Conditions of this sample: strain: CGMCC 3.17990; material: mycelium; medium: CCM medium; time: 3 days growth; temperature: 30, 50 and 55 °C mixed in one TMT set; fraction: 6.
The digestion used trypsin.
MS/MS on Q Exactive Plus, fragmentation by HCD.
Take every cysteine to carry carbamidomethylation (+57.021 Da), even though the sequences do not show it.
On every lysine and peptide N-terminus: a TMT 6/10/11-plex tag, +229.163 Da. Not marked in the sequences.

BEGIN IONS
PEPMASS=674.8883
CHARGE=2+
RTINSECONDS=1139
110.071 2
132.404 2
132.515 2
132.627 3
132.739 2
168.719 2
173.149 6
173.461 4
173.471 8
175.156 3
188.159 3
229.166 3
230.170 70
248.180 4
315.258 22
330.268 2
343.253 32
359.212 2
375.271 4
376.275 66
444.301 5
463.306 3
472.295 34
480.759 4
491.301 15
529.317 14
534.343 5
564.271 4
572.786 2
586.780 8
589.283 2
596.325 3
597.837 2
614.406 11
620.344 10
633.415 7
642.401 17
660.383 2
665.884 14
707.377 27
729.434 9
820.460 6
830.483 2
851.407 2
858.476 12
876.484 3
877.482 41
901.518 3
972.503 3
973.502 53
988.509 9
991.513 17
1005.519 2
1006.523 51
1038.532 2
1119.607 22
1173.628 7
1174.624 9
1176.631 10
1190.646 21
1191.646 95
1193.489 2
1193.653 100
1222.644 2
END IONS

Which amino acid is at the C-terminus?
Lysine, symbol K.

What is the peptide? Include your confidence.
IEGLSEDK (near certain)

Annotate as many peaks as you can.
230.170: tag ion | 376.275: y1 | 973.502: b7 | 1006.523: y7 | 877.482: y6 | 472.295: b2 | 343.253: b1 | 707.377: y4 | 315.258: a1 | 642.401: b4 | 491.301: y2 | 665.884: precursor-H2O++ | 529.317: b3 | 858.476: b6 | 614.406: a4 | 620.344: y3 | 988.509: y7-H2O | 729.434: b5 | 820.460: y5 | 444.301: a2 | 830.483: a6